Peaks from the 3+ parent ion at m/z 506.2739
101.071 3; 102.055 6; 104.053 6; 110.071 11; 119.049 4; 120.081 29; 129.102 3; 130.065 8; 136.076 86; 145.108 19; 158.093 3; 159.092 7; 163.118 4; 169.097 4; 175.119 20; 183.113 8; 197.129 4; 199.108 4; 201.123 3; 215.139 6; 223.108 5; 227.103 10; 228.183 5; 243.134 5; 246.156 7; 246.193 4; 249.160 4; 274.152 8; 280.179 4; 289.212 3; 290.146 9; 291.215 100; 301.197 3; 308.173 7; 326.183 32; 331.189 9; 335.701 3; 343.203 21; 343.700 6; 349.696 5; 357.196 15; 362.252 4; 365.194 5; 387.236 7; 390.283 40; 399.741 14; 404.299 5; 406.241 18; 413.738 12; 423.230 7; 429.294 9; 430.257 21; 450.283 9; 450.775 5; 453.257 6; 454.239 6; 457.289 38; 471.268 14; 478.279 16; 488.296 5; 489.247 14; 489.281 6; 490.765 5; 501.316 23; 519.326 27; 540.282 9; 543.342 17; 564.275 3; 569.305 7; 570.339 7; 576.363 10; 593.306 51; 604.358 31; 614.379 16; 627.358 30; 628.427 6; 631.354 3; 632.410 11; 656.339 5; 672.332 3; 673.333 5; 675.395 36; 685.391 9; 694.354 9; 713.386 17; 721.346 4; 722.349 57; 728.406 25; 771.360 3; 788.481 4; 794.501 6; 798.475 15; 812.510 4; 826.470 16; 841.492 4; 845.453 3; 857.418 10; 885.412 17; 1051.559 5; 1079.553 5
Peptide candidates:
1) [iTRAQ4plex]-YGIDEYLEVK[iTRAQ4plex], probability 99%
PTMs: an iTRAQ 4-plex tag on the N-terminus and an iTRAQ 4-plex tag on K10; Chemical formula: C65[13C]6H109N13[15N]2O21; Monoisotopic mass: 1515.8064 Da; Precursor error: -4.3 ppm; Cleavages seen: 9 of 9; Protein match: Succinate-semialdehyde dehydrogenase, mitochondrial (Aldh5a1, Q8BWF0); Species: Mus musculus
Ion assignments: E immonium = 102.055; Y immonium = 136.076; whole tag = 145.108; a1 = 280.179; y1 = 291.215; b1 = 308.173; b2 = 365.194; y2 = 390.283; a3 = 450.283; b3 = 478.279; y3-18 = 501.316; y3 = 519.326; b4 = 593.306; y4 = 632.410; a5 = 694.354; b5 = 722.349; a6 = 857.418; b6 = 885.412

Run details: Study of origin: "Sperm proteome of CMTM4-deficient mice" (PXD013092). Sample origin: Mus musculus. Cmtm4 knockout mice made by CRISPR-Cas9 show male infertility. Sperm proteins from pooled knockout and wild-type mice were compared by iTRAQ-labelled quantitative proteomics. Sample details: material: sperm; itraq mix: Cmtm4 knockout and wild type. The sample was digested using trypsin. Acquisition instrument: Q Exactive.